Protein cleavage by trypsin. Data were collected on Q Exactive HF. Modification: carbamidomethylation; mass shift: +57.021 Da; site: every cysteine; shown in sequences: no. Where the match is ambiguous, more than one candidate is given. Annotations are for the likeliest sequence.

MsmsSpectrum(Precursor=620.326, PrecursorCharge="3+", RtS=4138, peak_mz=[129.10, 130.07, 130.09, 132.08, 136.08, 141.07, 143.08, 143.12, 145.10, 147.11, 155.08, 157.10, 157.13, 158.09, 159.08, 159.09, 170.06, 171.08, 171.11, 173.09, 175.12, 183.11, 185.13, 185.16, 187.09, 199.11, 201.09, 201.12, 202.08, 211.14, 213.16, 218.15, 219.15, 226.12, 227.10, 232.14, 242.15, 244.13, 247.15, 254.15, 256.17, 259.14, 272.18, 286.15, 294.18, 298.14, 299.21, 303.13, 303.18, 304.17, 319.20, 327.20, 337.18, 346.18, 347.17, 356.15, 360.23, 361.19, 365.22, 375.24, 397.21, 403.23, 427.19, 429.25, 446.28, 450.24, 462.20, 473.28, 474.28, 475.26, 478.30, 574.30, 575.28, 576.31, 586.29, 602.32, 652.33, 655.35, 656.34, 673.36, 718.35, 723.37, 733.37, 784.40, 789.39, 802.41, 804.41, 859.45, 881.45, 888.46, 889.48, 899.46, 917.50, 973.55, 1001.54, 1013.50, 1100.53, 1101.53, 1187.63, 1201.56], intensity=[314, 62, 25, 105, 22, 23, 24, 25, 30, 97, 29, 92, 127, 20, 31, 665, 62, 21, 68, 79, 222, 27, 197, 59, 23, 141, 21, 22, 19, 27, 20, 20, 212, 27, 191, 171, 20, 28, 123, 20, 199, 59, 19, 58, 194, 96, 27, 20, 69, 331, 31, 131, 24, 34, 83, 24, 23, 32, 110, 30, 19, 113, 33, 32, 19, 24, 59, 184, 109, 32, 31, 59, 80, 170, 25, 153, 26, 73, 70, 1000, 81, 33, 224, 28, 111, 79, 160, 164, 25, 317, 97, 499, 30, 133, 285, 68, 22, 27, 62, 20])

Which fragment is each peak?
{"175.12": "y1+", "303.18": "y2+", "473.28": "y4+", "602.32": "y5+", "673.36": "y6+", "337.18": "y6++", "802.41": "y7+", "899.46": "y8+", "450.24": "y8++", "1013.50": "y9+", "1100.53": "y10+", "157.10": "b2+", "304.17": "b3+", "403.23": "b4+", "158.09": "y1-NH3+", "655.35": "y6-H2O+", "656.34": "y6-NH3+", "784.40": "y7-H2O+", "881.45": "y8-H2O+", "129.10": "a2+", "375.24": "a4+", "226.12": "internal AAT-H2O", "244.13": "internal AAT", "256.17": "internal LAA", "298.14": "internal PEA", "360.23": "internal FVL", "1101.53": "y10+ M+1"}

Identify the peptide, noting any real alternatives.
GVFVLAATSNPEAEGLQR
Probability correct: 99%
Likely co-fragmented peptide: LADRFDAVIWPTATQR (3+, m/z 620.66): b2+ 185.13, y4+ 475.26, y5+ 576.31, b6+ 718.35, b7+ 789.39, y7+ 859.45, b8+ 888.46, b9+ 1001.54, b10+ 1187.63